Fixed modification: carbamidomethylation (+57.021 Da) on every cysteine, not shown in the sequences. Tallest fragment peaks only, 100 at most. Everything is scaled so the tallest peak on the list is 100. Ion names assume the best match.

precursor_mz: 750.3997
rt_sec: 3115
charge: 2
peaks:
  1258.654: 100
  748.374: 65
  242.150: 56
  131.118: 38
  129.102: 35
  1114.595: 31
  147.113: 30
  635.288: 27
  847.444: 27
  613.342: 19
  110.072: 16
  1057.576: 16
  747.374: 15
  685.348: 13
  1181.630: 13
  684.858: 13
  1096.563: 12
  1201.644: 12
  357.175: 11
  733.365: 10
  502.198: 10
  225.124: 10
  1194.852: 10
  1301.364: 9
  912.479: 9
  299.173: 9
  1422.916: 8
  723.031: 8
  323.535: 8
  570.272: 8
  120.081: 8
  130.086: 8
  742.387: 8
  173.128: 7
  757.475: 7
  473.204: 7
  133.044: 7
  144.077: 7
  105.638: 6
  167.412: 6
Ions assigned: 1258.654 (y12), 748.374 (y6), 242.150 (b2), 129.102 (y1-H2O), 1114.595 (y10), 147.113 (y1), 635.288 (y5), 847.444 (y7), 1057.576 (y9), 685.348 (y13-NH3(2+)), 684.858 (y13-H2O(2+)), 1201.644 (y11), 225.124 (b2-NH3), 299.173 (b3), 130.086 (y1-NH3)
Assignment: LQGSGPLVLTEEEK
Probability correct: 99%
Molecular formula: C65H110N16O24 | Precursor error: -2.0 ppm | Intensity explained: 63% | Protein match: Cyclic AMP-responsive element-binding protein 3-like protein 2 (CREB3L2, Q70SY1) | Position in protein: 258-271 | Taxon: Homo sapiens | Order not fixed by the main ion series: L1-Q2, P6-L7, T10-E13

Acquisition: Organism(s): Homo sapiens. The sample: strain: U2OS; treatment: hydroxyurea; time: 2 h; extract: His10-SUMO-2 conjugate purification (denaturing). Enzyme used for proteolysis: trypsin. Frag. method: HCD.